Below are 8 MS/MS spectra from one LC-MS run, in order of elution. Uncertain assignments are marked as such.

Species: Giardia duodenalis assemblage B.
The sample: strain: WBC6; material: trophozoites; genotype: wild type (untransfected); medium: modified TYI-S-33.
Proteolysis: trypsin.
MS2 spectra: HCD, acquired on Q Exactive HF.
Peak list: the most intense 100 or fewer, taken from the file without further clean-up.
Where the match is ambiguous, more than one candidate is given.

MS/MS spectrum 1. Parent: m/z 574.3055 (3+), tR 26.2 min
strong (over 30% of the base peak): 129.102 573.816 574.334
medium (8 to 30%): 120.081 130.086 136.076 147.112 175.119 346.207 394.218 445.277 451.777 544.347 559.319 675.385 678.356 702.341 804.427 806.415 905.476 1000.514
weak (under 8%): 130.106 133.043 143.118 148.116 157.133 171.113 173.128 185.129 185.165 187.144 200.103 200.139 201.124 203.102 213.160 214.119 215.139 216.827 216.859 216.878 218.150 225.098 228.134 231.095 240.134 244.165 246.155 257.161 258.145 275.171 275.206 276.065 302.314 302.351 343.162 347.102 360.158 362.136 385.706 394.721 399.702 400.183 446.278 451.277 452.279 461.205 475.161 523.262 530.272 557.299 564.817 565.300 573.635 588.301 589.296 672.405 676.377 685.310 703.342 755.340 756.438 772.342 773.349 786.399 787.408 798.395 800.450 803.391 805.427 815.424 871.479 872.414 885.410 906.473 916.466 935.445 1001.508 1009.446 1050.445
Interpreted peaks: 129.102 = b2++ | 147.112 = y1+ | 905.476 = y8+ | 675.385 = y6+ | 445.277 = y4+ | 702.341 = b6+ | 804.427 = y7+ | 130.086 = y1-NH3+ | 346.207 = y3+ | 544.347 = y5+ | 275.171 = y2+ | 231.095 = TE internal | 906.473 = y8+ 13C | 815.424 = b7+ | 258.145 = y2-NH3+ | 685.310 = b6-NH3+ | 343.162 = b6-NH3++ | 805.427 = y7+ 13C | 203.102 = TE-CO internal | 588.301 = b5+ | 703.342 = b6+ 13C | 446.278 = y4+ 13C | 215.139 = IT internal | 200.103 = AQ internal | 399.702 = b7-NH3++ | 798.395 = b7-NH3+ | 257.161 = y2-H2O+ | 228.134 = b4-H2O++ | 171.113 = b3-NH3++ | 187.144 = IT-CO internal | 362.136 = TEM internal | 916.466 = b8+ | 360.158 = EMV internal | 523.262 = b9++ | 148.116 = y1+ 13C | 461.205 = TEMV internal
Match: KKTDDNITEMVVAQK as its M+1 isotope, probability 0.99
Molecular formula: C72H126N20O26S
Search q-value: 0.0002
Neutral mass: 1719.895 Da (M+1 peak)

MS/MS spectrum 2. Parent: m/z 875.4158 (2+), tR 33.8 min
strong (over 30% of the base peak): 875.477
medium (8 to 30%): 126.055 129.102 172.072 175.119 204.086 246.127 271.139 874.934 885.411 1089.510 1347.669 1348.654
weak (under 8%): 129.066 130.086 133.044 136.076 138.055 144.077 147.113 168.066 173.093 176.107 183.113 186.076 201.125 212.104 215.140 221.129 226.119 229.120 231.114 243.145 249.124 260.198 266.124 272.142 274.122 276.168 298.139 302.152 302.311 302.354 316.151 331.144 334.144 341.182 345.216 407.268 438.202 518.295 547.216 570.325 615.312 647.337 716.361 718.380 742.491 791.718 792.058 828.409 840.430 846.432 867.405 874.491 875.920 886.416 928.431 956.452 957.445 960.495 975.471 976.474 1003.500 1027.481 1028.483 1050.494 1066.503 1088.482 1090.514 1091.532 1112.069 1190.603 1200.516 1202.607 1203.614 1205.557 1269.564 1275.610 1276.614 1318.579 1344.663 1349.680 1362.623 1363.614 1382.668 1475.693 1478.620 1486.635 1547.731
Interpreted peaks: 1089.510 = y9+ | 175.119 = y1+ | 1090.514 = y9+ 13C | 1202.607 = y10+ | 133.044 = imm. C(cam) | 1362.623 = y11+ | 846.432 = y7+ | 718.380 = y6+ | 518.295 = y4+ | 229.120 = b2+ | 647.337 = y5+ | 298.139 = b3-H2O+ | 975.471 = y8+ | 1203.614 = y10+ 13C | 276.168 = y2+ | 547.216 = b5+ | 201.125 = a2+ | 976.474 = y8+ 13C | 316.151 = b3+ | 828.409 = y7-H2O+
Match: LDSAC(cam)INEQAEELTR as its M+1 isotope, probability 0.99
Molecular formula: C70H117N21O29S
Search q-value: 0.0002
Neutral mass: 1748.817 Da (M+1 peak)

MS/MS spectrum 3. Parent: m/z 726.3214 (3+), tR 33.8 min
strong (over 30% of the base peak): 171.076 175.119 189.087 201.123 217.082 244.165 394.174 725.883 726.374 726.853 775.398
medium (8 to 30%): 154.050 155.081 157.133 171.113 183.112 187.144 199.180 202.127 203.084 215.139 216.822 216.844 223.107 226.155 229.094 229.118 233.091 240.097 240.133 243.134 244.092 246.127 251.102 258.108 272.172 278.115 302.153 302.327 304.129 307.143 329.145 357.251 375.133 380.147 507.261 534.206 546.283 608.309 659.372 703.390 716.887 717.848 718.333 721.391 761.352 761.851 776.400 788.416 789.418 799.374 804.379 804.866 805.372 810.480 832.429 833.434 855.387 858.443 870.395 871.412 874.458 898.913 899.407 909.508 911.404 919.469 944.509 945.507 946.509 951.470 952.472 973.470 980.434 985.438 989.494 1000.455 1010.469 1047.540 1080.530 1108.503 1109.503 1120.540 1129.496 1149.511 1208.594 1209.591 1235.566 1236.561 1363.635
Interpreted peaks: 217.082 = b2+ | 189.087 = a2+ | 394.174 = y3+ | 1235.566 = y10+ | 717.848 = y12++ | 608.309 = y5+ | 898.913 = y16++ | 858.443 = y7+ | 307.143 = y2+ | 804.866 = y14++ | 1120.540 = y9+ | 973.470 = y8+ | 805.372 = y14++ 13C | 761.352 = y13++ | 380.147 = b3+ | 721.391 = y6+ | 855.387 = y15++ | 703.390 = y6-H2O+ | 507.261 = y4+ | 899.407 = y16++ 13C | 761.851 = y13++ 13C | 980.434 = y17++ | 1236.561 = y10+ 13C | 1363.635 = y11+
Match: SEYSTSSAQDFDHLTISC(cam)K as its M+1 isotope, probability 0.99
Molecular formula: C91H138N24O36S
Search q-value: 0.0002
Neutral mass: 2175.942 Da (M+1 peak)

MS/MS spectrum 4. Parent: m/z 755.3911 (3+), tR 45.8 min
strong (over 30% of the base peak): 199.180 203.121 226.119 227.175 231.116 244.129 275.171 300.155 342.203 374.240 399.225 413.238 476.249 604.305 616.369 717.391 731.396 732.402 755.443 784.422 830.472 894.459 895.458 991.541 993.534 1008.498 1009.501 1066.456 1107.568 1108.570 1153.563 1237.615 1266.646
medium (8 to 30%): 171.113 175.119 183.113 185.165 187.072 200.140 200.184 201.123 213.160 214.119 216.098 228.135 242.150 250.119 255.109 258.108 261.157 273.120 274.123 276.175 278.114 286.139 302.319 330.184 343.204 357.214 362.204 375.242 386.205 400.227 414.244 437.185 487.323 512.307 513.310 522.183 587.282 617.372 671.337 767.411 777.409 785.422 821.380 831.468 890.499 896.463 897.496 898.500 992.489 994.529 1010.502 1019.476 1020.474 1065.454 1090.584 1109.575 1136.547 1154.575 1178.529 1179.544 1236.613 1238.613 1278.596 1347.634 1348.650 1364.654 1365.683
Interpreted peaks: 199.180 = a2+ | 1009.501 = y19-NH3++ | 1008.498 = y9+ | 275.171 = y3+ | 731.396 = y7+ | 374.240 = y4+ | 342.203 = b3+ | 227.175 = b2+ | 399.225 = LDAV internal | 895.458 = y8+ 13C | 894.459 = y8+ | 1108.570 = y10+ 13C | 1237.615 = y11+ 13C | 732.402 = y7+ 13C | 413.238 = b4+ | 1107.568 = y10+ | 616.369 = y6+ | 300.155 = LDA internal | 784.422 = b8+ | 512.307 = b5+ | 286.139 = DAV internal | 1236.613 = y11+ | 785.422 = b8+ 13C | 375.242 = y4+ 13C | 200.140 = y2-H2O+ | 343.204 = b3+ 13C | 386.205 = GTNI internal | 273.120 = GTN internal | 487.323 = y5+ | 522.183 = NYDE internal | 400.227 = LDAV internal 13C | 1238.613 = y11+ 13C2 | 276.175 = y3+ 13C | 897.496 = b9+ | 357.214 = y4-NH3+ | 898.500 = b9+ 13C | 201.123 = y2-NH3+ | 200.184 = a2+ 13C | 1364.654 = y12+ | 228.135 = AVG internal | 513.310 = b5+ 13C | 255.109 = GTN-H2O internal | 414.244 = b4+ 13C | 617.372 = y6+ 13C | 1109.575 = y10+ 13C2 | 1347.634 = y12-NH3+ | 896.463 = y8+ 13C2
Match: ILDAVGTNIQEVNYDEIVGAK as its M+3 isotope, probability 0.50; or ILDAVGTNIQ(deam)EVNYDEIVGAK as its M+2 isotope, probability 0.35
The extra dalton could be deamidation or an isotope peak.
Neutral mass: 2263.151 Da (M+3 peak)

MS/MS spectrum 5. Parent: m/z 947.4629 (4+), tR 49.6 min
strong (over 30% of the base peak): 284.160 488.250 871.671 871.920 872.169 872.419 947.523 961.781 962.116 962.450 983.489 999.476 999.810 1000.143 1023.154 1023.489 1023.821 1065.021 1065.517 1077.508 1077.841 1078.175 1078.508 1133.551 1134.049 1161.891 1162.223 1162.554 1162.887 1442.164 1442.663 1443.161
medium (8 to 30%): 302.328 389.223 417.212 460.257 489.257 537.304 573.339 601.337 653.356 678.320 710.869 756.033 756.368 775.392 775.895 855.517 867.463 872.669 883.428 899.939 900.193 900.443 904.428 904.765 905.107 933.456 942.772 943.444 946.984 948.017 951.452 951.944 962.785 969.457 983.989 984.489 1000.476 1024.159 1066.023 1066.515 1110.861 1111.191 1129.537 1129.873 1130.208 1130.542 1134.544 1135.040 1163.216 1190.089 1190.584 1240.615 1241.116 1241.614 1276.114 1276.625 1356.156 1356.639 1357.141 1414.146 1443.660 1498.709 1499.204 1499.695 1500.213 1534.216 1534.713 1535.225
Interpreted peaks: 1077.841 = y28+++ 13C | 871.920 = y31++++ 13C | 1162.223 = y31+++ 13C | 962.116 = y25+++ 13C | 1162.554 = y31+++ 13C2 | 1078.175 = y28+++ 13C2 | 961.781 = y25+++ | 1023.489 = y27+++ 13C | 1077.508 = y28+++ | 872.169 = y31++++ 13C2 | 962.450 = y25+++ 13C2 | 999.810 = y26+++ 13C | 1133.551 = y19++ | 1442.663 = y25++ 13C | 999.476 = y26+++ | 1000.143 = y26+++ 13C2 | 1134.049 = y19++ 13C | 1161.891 = y31+++ | 488.250 = PGVYA internal | 1442.164 = y25++ | 1443.161 = y25++ 13C2 | 872.419 = y31++++ 13C3 | 284.160 = b3-H2O+ | 1023.154 = y27+++ | 1023.821 = y27+++ 13C2 | 1162.887 = y31+++ 13C3 | 871.671 = y31++++ | 1078.508 = y28+++ 13C3 | 1065.021 = y18++ | 1065.517 = y18++ 13C | 983.489 = y17++ | 601.337 = PGVYAI internal | 1134.544 = y19++ 13C2 | 1000.476 = y26+++ 13C3 | 962.785 = y25+++ 13C3 | 775.392 = y13++ | 1129.873 = y30+++ 13C | 417.212 = PGVY internal | 983.989 = y17++ 13C | 1024.159 = y27+++ 13C3 | 1499.204 = y26++ 13C | 1241.116 = y21++ 13C | 1443.660 = y25++ 13C3 | 904.428 = y23+++ | 1130.208 = y30+++ 13C2 | 1190.089 = y20++ | 1240.615 = y21++ | 653.356 = y11++ | 1356.156 = y23++ | 951.944 = b18-H2O++ | 984.489 = y17++ 13C2 | 900.443 = y32++++ 13C2 | 1066.023 = y18++ 13C2 | 756.368 = y19+++ 13C | 1129.537 = y30+++ | 1190.584 = y20++ 13C | 1498.709 = y26++ | 775.895 = y13++ 13C | 1130.542 = y30+++ 13C3 | 883.428 = y15++ | 537.304 = b6-H2O+ | 1499.695 = y26++ 13C2 | 905.107 = y23+++ 13C2 | 710.869 = y12++ | 1535.225 = y27++ 13C2 | 1534.713 = y27++ 13C | 1241.614 = y21++ 13C2 | 756.033 = y19+++ | 489.257 = PGVYA internal 13C | 899.939 = y32++++ | 1276.625 = y22++ 13C | 904.765 = y23+++ 13C | 1135.040 = y19++ 13C3 | 1534.216 = y27++ | 900.193 = y32++++ 13C | 1276.114 = y22++ | 942.772 = y24+++
Match: TSLPGVYAIGDC(cam)ATIHYTVTDEDRYMPLATNAIR as its M+2 isotope, probability 0.99
Molecular formula: C165H258N44O54S2
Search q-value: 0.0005
Neutral mass: 3785.822 Da (M+2 peak)

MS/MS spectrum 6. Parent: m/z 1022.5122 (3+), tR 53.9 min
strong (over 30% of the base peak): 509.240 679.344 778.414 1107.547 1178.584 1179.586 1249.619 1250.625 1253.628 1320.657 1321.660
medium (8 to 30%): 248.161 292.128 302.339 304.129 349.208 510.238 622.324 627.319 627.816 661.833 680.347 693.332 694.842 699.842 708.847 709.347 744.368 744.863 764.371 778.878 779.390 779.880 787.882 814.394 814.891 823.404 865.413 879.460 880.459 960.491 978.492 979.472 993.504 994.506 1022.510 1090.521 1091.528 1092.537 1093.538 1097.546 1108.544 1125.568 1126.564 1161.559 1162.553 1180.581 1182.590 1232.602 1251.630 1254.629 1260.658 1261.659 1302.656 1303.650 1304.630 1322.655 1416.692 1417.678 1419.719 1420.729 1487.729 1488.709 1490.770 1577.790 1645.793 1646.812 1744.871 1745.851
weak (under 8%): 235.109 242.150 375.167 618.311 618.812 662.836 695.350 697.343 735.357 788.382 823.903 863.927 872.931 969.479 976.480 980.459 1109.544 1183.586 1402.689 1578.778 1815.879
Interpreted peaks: 679.344 = y6+ | 1178.584 = y11+ | 1320.657 = y13+ | 509.240 = y4+ | 1249.619 = y12+ | 1107.547 = y10+ | 1253.628 = b14+ | 1321.660 = y13+ 13C | 1250.625 = y12+ 13C | 778.414 = y7+ | 1179.586 = y11+ 13C | 680.347 = y6+ 13C | 993.504 = y9+ | 978.492 = b11+ | 1419.719 = y14+ | 349.208 = y3+ | 778.878 = b17-H2O++ | 1125.568 = b12+ | 1254.629 = b14+ 13C | 879.460 = y8+ | 1108.544 = y10+ 13C | 814.394 = b18-H2O++ | 622.324 = y5+ | 744.368 = b16++ | 1303.650 = y13-H2O+ 13C | 1091.528 = y10-NH3+ 13C | 627.319 = b14++ | 1090.521 = y10-NH3+ | 1416.692 = b15+ | 248.161 = y2+ | 510.238 = y4+ 13C | 708.847 = b15++ | 1487.729 = b16+ | 1161.559 = y11-NH3+ | 1232.602 = y12-NH3+ | 1420.729 = y14+ 13C | 1092.537 = y10-NH3+ 13C2 | 1744.871 = b19+ | 865.413 = b10+ | 787.882 = b17++ | 994.506 = y9+ 13C | 814.891 = b18-H2O++ 13C | 1322.655 = y13+ 13C2 | 1577.790 = y16+ | 709.347 = b15++ 13C | 823.404 = b18++ | 1251.630 = y12+ 13C2 | 1490.770 = y15+ | 764.371 = b9+ | 880.459 = y8+ 13C | 627.816 = b14++ 13C | 1093.538 = y10-NH3+ 13C3 | 1180.581 = y11+ 13C2 | 1126.564 = b12+ 13C | 699.842 = b15-H2O++ | 1302.656 = y13-H2O+ | 1182.590 = b13+ | 1645.793 = b18+ | 292.128 = GAY internal | 1162.553 = y11-NH3+ 13C | 693.332 = b8+ | 960.491 = b11-H2O+ | 1402.689 = y14-NH3+ | 1109.544 = y10+ 13C2 | 788.382 = b17++ 13C | 863.927 = b19-H2O++ | 618.311 = b14-H2O++ | 618.812 = b14-H2O++ 13C | 235.109 = AY internal | 872.931 = b19++ | 735.357 = b16-H2O++ | 823.903 = b18++ 13C | 242.150 = AVA internal | 976.480 = y9-NH3+ | 1183.586 = b13+ 13C | 375.167 = LC(cam)T internal
Match: GVGDGVAHATLFGAYASAVAAANNTVGLC(cam)TTK as its M+1 isotope, probability 0.99
Molecular formula: C132H210N38O44S
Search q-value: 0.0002
Neutral mass: 3064.515 Da (M+1 peak)

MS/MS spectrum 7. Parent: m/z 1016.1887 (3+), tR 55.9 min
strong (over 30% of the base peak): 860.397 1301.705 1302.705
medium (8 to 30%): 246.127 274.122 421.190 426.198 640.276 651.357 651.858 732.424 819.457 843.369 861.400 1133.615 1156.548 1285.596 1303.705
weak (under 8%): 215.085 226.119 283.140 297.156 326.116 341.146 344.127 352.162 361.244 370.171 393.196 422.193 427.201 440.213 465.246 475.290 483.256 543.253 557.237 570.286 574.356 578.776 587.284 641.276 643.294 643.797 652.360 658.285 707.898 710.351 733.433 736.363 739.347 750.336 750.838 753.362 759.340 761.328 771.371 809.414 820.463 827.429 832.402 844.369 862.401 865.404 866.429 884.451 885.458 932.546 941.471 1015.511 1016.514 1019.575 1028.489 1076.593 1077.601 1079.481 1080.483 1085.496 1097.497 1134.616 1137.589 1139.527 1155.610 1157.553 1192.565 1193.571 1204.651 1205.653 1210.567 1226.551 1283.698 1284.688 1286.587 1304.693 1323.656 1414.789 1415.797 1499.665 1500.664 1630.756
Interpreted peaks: 1301.705 = y14+ | 1302.705 = y14+ 13C | 860.397 = b7+ | 651.357 = y14++ | 274.122 = b2+ | 819.457 = y8+ | 421.190 = b3+ | 1303.705 = y14+ 13C2 | 861.400 = b7+ 13C | 426.198 = PAGAE internal | 246.127 = a2+ | 651.858 = y14++ 13C | 1133.615 = y12+ | 843.369 = b7-NH3+ | 732.424 = y7+ | 1285.596 = b12+ | 1156.548 = b11+ | 1414.789 = y15+ | 440.213 = PENV internal | 1134.616 = y12+ 13C | 1283.698 = y14-H2O+ | 1499.665 = b14-H2O+ | 1204.651 = y13+ | 226.119 = PAG internal | 1076.593 = y11+ | 341.146 = PEN internal | 475.290 = y4+ | 1157.553 = b11+ 13C | 820.463 = y8+ 13C | 1500.664 = b14-H2O+ 13C | 932.546 = y9+ | 862.401 = b7+ 13C2 | 1415.797 = y15+ 13C | 761.328 = b6+ | 844.369 = b7-NH3+ 13C | 297.156 = PAGA internal | 1019.575 = y10+ | 557.237 = PAGAEM internal | 370.171 = PAGGS internal | 1205.653 = y13+ 13C | 422.193 = b3+ 13C | 283.140 = PAGG internal | 652.360 = y14++ 13C2 | 574.356 = y5+ | 1028.489 = b9+ | 707.898 = y15++ | 1630.756 = b15+ | 1077.601 = y11+ 13C | 832.402 = a7+ | 1139.527 = b11-NH3+ | 427.201 = PAGAE internal 13C | 483.256 = PAGGSI internal | 733.433 = y7+ 13C | 361.244 = y3+ | 393.196 = a3+
Match: C(cam)IFPENVPAGAEMTLIPAGGSISGTVNTLK as its M+2 isotope, probability 0.99
Molecular formula: C133H218N34O43S2
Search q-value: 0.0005
Neutral mass: 3045.544 Da (M+2 peak)

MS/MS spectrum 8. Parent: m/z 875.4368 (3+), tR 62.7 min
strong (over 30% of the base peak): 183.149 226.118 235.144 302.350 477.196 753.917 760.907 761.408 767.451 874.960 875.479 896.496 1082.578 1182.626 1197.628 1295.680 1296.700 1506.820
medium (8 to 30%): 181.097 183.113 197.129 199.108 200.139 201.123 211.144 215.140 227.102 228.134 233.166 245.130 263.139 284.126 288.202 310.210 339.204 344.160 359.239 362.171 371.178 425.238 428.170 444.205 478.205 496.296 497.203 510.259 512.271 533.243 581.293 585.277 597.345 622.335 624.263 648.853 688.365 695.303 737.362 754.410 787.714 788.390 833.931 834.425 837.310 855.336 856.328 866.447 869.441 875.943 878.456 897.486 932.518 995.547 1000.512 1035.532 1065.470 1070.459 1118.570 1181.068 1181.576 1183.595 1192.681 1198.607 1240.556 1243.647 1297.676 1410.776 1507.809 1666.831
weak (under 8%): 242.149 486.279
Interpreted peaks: 1506.820 = y14+ | 235.144 = a2+ | 1197.628 = y11+ | 896.496 = y8+ | 767.451 = y7+ | 1296.700 = y12+ | 753.917 = y14++ | 477.196 = PTYD internal | 1082.578 = y10+ | 597.345 = y5+ | 1181.576 = y21++ 13C | 263.139 = b2+ | 833.931 = y15++ | 869.441 = y16++ | 695.303 = PTYDFA internal | 1666.831 = y15+ | 310.210 = PIV internal | 995.547 = y9+ | 624.263 = PTYDF internal | 425.238 = PIVD internal | 344.160 = YPT-H2O internal | 1181.068 = y21++ | 496.296 = y4+ | 359.239 = y3+ | 834.425 = y15++ 13C | 288.202 = y2+ | 648.853 = y12++ | 362.171 = YPT internal | 512.271 = PIVDS internal | 497.203 = YDFA internal | 1000.512 = y18++ | 245.130 = b2-H2O+
Match: VYPTYDFAC(cam)PIVDSVEGITHALR as its M+1 isotope, probability 0.99
Molecular formula: C119H179N29O36S
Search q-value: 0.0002
Source protein: glutamate--tRNA ligase (QR46_2235, A0A132NUP5)
Protein's organism: Giardia duodenalis
Neutral mass: 2623.289 Da (M+1 peak)